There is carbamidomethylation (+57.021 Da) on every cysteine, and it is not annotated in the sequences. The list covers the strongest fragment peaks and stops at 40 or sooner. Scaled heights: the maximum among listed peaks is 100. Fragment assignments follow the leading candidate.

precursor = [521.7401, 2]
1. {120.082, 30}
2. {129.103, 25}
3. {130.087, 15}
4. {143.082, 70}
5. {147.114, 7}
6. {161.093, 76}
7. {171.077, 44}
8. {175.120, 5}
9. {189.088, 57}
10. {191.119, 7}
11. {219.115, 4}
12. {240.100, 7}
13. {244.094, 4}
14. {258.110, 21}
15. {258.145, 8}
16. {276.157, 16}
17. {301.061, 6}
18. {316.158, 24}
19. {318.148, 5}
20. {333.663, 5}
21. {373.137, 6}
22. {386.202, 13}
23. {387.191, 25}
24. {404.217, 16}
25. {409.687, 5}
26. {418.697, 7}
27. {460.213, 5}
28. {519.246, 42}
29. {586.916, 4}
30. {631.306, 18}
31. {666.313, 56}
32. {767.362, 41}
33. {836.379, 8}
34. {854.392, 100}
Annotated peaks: imm F = 120.08; y1-H2O = 129.10; y1-NH3 = 130.09; y1 = 147.11; a2 = 161.09; b2-H2O = 171.08; b2 = 189.09; int DQ = 244.09; b3-H2O = 258.11; y2-H2O = 258.15; y2 = 276.16; y5++ = 333.66; int DQE = 373.14; y3-H2O = 386.20; y3-NH3 = 387.19; y3 = 404.22; y7-H2O++ = 418.70; y4 = 519.25; y5 = 666.31; y6 = 767.36; y7-H2O = 836.38; y7 = 854.39
Proposed sequence: STSTFDQEK
Estimated probability: 0.99
Modifications: none
Calculated monoisotopic mass: 1041.4615 Da
Mass error: +4.0 ppm
Matched intensity: 80%
Cleavages seen: 7 of 8
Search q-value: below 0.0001
Protein: Chaperonin CPN60-like 2, mitochondrial (At3g13860, Q93ZM7)
Protein positions: 386-394
Neutral mass: 1041.466 Da

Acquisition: Organism(s): Arabidopsis thaliana. Soluble protein extracts from 6-day-old seedlings grown on plates with or without the plastid translation inhibitor lincomycin were analysed by DDA proteomics to find chloroplast transit peptide fragments. Wild type and gun1 mutants were compared; the runs here are wild type (Col-0) only. The sample: strain: Col-0; genotype: wild type; material: seedlings (cotyledons); treatment: lincomycin; time: 6 days after sowing; extract: soluble protein fraction. Peptides were produced with trypsin as the protease. Acquired on Q Exactive.